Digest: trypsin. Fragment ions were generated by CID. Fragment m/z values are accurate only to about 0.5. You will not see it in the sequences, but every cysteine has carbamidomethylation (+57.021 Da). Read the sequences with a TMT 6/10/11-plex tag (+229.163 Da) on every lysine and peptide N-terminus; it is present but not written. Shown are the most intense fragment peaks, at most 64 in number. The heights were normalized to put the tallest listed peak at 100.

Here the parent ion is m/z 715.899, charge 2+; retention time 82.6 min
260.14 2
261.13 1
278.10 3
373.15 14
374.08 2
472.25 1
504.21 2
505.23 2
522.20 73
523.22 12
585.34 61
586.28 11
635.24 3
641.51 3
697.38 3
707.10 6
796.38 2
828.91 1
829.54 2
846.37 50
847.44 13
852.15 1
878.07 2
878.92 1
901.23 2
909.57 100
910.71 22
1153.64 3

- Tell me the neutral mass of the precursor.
  Using (m/z − 1.00728) × 2, the mass is 1429.783 Da.

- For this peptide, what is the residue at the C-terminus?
  Methionine [M].

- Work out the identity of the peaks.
  m/z 909.57: b6
m/z 522.20: y4
m/z 585.34: b3
m/z 846.37: y7
m/z 910.71: b6+i
m/z 847.44: y7+i
m/z 523.22: y4+i
m/z 586.28: b3+i
m/z 707.10: precursor-H2O(2+)
m/z 278.10: y2
m/z 1153.64: b8
m/z 635.24: y5
m/z 796.38: b5
m/z 504.21: y4-H2O
m/z 260.14: y2-H2O
m/z 472.25: b2

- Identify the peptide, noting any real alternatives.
  ELIPNIPFQM (confident)

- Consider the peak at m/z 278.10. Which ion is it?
  Peak m/z 278.10 -> y2: the last 2 residues (QM), charge 1+.

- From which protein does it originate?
  Pyruvate carboxylase, mitochondrial (PC, P11498), residues 632 to 641.

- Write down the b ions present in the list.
  b2, b3, b5, b6 and b8.